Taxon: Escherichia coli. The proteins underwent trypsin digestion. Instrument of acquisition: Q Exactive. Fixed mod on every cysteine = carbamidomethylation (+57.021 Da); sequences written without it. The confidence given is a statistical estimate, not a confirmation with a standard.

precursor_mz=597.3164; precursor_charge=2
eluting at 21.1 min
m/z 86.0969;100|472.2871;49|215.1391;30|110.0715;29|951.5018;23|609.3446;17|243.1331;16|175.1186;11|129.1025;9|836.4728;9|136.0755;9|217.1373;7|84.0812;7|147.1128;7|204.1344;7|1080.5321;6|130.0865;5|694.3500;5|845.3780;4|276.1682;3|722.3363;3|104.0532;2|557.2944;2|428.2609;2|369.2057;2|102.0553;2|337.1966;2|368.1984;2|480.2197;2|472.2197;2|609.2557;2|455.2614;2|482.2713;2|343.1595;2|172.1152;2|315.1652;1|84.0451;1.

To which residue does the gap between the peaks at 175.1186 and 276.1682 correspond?
The step is 101.0496; threonine (T) has residue mass 101.0477 and matches it.

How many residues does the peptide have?
Length: 11 residues.

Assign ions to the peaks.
[(86.0969, "imm L/I"), (472.2871, "y4"), (215.1391, "a2"), (110.0715, "imm H"), (951.5018, "y9"), (609.3446, "y5"), (243.1331, "b2"), (175.1186, "y1"), (836.4728, "y8"), (1080.5321, "y10"), (276.1682, "y2"), (102.0553, "imm E"), (455.2614, "y4-NH3"), (343.1595, "internal-N[Deamidated]GGL"), (84.0451, "imm E-H2O")]

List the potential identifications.
IEN[Deamidated]GGLHPVTR - 0.99

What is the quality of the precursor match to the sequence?
Calculation gives m/z 597.3173, hence an error of -1.5 ppm.